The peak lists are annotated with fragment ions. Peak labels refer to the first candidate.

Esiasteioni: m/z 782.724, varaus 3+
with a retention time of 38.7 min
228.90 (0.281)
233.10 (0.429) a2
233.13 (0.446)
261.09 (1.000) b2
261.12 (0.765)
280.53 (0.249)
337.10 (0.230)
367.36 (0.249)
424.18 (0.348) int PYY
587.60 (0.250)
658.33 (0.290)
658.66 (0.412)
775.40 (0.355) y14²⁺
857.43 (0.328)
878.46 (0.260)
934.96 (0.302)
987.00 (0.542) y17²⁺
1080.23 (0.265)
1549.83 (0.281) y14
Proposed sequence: EMIPYYPLGVYKDITKEAES [60%]

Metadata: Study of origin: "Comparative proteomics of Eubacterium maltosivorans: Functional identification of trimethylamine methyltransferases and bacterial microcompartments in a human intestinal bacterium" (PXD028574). The sample comes from Eubacterium maltosivorans. Sample details: material: cells; medium: basal medium with 2.5 g/L peptone and 2.5 g/L yeast extract; treatment: betaine; dose: 20 mM; time: late exponential phase. The digesting enzyme was trypsin. Spectra were recorded on Orbitrap Exploris 480 using HCD fragmentation.